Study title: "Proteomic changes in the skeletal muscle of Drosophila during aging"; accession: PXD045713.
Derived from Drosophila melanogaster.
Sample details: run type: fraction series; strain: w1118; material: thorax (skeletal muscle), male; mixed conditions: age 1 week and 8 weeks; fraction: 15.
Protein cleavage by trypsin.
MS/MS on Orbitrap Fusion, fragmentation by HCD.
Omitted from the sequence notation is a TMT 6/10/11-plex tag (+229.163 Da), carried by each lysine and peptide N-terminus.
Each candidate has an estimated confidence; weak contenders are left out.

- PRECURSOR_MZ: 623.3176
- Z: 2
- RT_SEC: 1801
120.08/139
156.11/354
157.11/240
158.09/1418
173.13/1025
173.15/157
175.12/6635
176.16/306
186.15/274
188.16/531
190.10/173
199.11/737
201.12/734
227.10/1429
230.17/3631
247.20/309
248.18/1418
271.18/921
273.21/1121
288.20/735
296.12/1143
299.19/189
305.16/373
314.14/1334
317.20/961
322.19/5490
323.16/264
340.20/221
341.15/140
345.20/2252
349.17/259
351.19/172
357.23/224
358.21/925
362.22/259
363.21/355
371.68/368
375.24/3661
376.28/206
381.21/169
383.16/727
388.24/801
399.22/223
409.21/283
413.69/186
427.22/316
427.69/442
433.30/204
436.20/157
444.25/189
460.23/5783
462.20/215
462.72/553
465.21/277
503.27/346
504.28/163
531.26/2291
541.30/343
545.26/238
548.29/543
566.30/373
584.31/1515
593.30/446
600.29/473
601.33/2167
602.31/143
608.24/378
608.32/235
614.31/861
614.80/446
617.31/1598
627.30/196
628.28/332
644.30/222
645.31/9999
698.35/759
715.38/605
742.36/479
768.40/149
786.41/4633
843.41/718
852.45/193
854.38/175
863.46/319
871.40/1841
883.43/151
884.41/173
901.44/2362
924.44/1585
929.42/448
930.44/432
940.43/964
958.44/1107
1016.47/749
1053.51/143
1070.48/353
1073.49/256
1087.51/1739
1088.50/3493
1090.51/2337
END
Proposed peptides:
1. DDANPESLR (high)
Mods: only the fixed ones
Chemical formula: C48[13C]4H85N14[15N]O20
Theoretical neutral mass: 1244.6200 Da
Intensity explained: 68%
Bonds covered: 8 of 8
From protein: Cytosolic Fe-S cluster assembly factor Nubp1 homolog (Nubp1, Q9VJI9)
Protein's organism: Drosophila melanogaster
Observed mass: 1244.621 Da
Labelled peaks:
b4	645.31
y1	175.12
b2	460.23
y7	786.41
y3	375.24
whole tag	230.17
y8	901.44
b3	531.26
b1	345.20
y5	601.33
b6	871.40
a4	617.31
y5-NH3	584.31
int. PE	227.10
y1-NH3	158.09
int. PES	314.14
int. PES-H2O	296.12
b7	958.44
int. SL-CO	173.13
b7-H2O	940.43
a1	317.20
y3-NH3	358.21
y2-NH3	271.18
parent-H2O^2	614.31
y6-NH3	698.35
int. PE-CO	199.11
y2	288.20
int. SL	201.12
a6	843.41
y6	715.38
b5	742.36
parent-NH3^2	614.80
a7	930.44
a3	503.27
b4-NH3	628.28
int. PESL	427.22
y1-H2O	157.11
y3-H2O	357.23
b4-H2O	627.30
b6-NH3	854.38
y8-NH3	884.41
y4	504.28
y8-H2O	883.43
y7-H2O	768.40
b8-H2O	1053.51
int. NPE	341.15